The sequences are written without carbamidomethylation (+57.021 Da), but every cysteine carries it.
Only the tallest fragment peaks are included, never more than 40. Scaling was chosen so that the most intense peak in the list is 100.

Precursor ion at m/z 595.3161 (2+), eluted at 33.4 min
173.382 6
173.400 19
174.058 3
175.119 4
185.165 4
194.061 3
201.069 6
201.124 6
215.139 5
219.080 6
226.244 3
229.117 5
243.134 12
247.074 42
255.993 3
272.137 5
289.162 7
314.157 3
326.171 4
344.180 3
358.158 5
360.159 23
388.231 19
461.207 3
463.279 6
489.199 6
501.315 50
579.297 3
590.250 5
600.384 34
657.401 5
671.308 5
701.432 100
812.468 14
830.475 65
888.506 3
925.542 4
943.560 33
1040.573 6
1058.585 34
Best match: MDLETVIVNR [0.99]
Calculated monoisotopic mass: 1188.6173 Da; Error: +0.3 ppm; Explained intensity: 89%; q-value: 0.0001; Protein: Putative enoyl-CoA hydratase echA8 (echA83, A0A0D8FVV3); Position in protein: 1-10; Protein's organism: Ferrimicrobium acidiphilum; Observed mass: 1188.618 Da
Peak labels:
y(1)	175.12
y(2)	289.16
y(3)	388.23
y(4)	501.32
y(5)	600.38
y(6)	701.43
y(7)	830.48
y(8)	943.56
y(9)	1058.59
b(2)	247.07
b(3)	360.16
b(4)	489.20
b(5)	590.25
y(2)-17	272.14
y(7)-18	812.47
y(8)-18	925.54
y(8)-18(2+)	463.28
y(9)-18	1040.57
b(6)-18	671.31
a(2)	219.08
a(4)	461.21
internal TV	201.12
internal LE-28	215.14
internal DL	229.12
internal LE	243.13
internal LET-18	326.17
internal LET	344.18
internal DLE	358.16

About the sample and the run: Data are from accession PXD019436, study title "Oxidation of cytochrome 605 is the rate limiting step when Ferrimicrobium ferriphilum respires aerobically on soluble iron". The material is from Ferrimicrobium acidiphilum DSM 19497. Sample conditions: run type: fraction series; strain: DSM 19497; material: cells; fraction: basic reverse phase fraction 09. For digestion, trypsin was used. Instrument: Orbitrap Fusion, HCD.